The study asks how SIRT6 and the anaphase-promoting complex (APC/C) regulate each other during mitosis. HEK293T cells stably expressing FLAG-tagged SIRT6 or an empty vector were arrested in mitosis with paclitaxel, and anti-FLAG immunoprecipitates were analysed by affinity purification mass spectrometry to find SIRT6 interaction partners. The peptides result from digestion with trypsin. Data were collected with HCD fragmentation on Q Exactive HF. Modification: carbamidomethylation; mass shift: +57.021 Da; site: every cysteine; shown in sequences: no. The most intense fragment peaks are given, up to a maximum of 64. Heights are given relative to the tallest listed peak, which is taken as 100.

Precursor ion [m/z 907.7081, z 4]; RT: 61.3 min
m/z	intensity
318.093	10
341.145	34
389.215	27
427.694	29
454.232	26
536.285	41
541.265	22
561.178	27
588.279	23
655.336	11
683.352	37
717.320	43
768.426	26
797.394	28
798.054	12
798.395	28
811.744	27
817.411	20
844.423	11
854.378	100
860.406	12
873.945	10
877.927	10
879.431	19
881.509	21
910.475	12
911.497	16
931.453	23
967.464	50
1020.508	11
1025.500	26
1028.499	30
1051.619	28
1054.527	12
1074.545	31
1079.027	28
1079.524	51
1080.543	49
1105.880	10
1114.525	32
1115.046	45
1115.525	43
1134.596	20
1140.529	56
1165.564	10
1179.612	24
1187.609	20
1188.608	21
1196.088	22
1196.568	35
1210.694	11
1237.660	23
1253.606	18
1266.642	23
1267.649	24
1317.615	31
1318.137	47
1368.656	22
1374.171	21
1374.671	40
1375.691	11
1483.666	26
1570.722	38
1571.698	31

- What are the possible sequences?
  KVSPNELILGWYATGHDITEHSVLIHEYYSR
Match confidence: very likely
Competing matches: none close

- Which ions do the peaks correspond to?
  - y6, 854.378
- y18²⁺+i, 1079.524
- y7, 967.464
- y8, 1080.543
- y5, 717.320
- y23²⁺+i, 1374.671
- int PNE, 341.145
- y19²⁺, 1114.525
- y22²⁺, 1317.615
- y17²⁺, 1028.499
- y6²⁺, 427.694
- y18²⁺, 1079.027
- b10, 1051.619
- int PNEL, 454.232
- b7, 768.426
- y9, 1179.612
- y10+i, 1267.649
- y4, 588.279
- y15²⁺, 931.453
- y10, 1266.642
- y20²⁺, 1196.088
- y23²⁺, 1374.171
- b8, 881.509
- y13²⁺, 817.411
- b6, 655.336
- y14²⁺, 873.945